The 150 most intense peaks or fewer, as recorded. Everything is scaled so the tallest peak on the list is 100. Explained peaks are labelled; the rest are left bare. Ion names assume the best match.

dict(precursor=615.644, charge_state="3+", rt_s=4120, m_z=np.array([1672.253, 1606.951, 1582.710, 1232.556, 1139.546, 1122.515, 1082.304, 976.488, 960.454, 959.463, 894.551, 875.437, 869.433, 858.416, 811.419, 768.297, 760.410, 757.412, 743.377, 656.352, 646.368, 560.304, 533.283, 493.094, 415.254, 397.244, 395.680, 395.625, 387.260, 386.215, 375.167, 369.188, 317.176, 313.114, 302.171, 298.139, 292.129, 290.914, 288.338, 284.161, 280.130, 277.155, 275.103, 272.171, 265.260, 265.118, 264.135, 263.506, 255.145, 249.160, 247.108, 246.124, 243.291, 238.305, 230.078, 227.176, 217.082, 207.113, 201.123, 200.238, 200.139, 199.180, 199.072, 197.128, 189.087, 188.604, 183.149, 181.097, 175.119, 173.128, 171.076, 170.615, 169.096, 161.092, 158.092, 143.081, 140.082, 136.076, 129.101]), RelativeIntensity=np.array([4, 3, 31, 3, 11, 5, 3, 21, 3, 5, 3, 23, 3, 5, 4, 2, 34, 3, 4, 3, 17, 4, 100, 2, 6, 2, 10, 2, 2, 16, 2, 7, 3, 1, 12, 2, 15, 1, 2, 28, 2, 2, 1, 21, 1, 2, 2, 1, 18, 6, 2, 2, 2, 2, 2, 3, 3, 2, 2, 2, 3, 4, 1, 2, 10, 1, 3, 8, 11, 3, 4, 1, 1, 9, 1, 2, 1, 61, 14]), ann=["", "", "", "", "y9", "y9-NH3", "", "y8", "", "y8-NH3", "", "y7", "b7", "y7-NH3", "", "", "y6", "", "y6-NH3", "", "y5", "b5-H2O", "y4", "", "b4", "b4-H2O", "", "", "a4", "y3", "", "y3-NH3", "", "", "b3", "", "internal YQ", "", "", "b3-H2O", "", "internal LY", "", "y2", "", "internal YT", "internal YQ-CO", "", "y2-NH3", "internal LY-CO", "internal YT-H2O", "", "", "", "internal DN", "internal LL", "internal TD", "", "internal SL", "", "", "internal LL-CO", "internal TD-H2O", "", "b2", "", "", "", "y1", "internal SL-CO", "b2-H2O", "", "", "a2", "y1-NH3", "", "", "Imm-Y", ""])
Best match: TSLLYQYTDNIFNPR (high, 99%)
Modifications: none; Calculated mass: 1843.9105 Da; Intensity explained: 78%; Backbone bonds with an ion: 12 of 14; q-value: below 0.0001; Organism: Schistosoma mansoni; Neutral mass: 1843.910 Da; Order not shown by the fragments: T1-S2, Y5-Q6

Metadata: Sample source (organism): Schistosoma mansoni. Experimental condition: material: esophageal fragment; time: adult, 45 days after mouse infection. Digestion: trypsin.